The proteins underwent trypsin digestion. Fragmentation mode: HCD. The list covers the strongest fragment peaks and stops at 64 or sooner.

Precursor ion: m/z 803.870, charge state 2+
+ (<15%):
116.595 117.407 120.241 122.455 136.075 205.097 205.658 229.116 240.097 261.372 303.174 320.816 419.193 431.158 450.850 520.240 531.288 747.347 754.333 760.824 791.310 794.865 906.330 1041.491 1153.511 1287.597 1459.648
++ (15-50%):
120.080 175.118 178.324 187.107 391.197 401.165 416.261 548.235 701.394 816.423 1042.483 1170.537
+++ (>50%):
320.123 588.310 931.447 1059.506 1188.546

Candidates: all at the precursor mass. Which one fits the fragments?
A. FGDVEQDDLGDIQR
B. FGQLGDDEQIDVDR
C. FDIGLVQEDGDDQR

It's A: FGDVEQDDLGDIQR. Matched fragment ions of the b and y series: 17 for A, 3 for B and 3 for C.

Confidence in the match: 99%
Marked peaks: 120.080 F immonium, 175.118 y1, 205.097 b2, 229.116 int(VE), 303.174 y2, 320.123 b3, 391.197 a4, 401.165 int(GDVE), 416.261 y3, 419.193 b4, 520.240 a5, 531.288 y4, 548.235 b5, 588.310 y5, 701.394 y6, 791.310 b7, 794.865 precursor-H2O++, 816.423 y7, 931.447 y8, 1041.491 y9-H2O, 1042.483 y9-NH3, 1059.506 y9, 1170.537 y10-H2O, 1188.546 y10, 1287.597 y11, 1459.648 y13